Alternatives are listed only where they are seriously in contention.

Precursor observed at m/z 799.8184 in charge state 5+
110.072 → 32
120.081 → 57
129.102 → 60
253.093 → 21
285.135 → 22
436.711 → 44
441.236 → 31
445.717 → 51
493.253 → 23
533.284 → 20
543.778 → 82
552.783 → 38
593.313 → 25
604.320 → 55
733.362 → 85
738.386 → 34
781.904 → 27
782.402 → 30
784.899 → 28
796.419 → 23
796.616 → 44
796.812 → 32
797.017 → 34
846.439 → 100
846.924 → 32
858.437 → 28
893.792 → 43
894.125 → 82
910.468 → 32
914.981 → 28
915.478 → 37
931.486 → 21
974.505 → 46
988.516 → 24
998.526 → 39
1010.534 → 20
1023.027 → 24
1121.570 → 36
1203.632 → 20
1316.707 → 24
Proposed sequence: RFHFSQSLTVIHDFLFSLKESPEKFQIEANFPR
Est. probability: 0.99
Close rivals: none in contention
Calculated mass: 3994.0530 Da | Precursor error: +0.7 ppm | Intensity explained: 91% | Protein match: FAS-associated factor 2 (FAF2, Q96CS3) | Residues: 377-409
Matched peaks:
y7 846.439
y6 733.362
y22+++ isotope 894.125
b9-H2O++ 543.778
imm. F 120.081
y5 604.320
b7++ 445.717
y8 974.505
precursor-NH3^5 isotope 796.616
b7-H2O++ 436.711
y22+++ 893.792
b9++ 552.783
b15++ isotope 915.478
y9 1121.570
y12++ 738.386
precursor-NH3^5 3rd isotope 797.017
y15++ 910.468
imm. H 110.072
precursor-NH3^5 2nd isotope 796.812
b3 441.236
y13++ isotope 782.402
b13++ 784.899
b15++ 914.981
b14++ 858.437
y13++ 781.904
b10-H2O++ 593.313
b11 1316.707
b16++ 988.516
b17-H2O++ 1023.027
b8-H2O++ 493.253
precursor-NH3^5 796.419
internal-FH 285.135
y23+++ 931.486
internal-HD 253.093
y17++ 1010.534
b10 1203.632
y4 533.284

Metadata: Species of origin: Homo sapiens. Cleavage enzyme: trypsin. Fragmentation = HCD.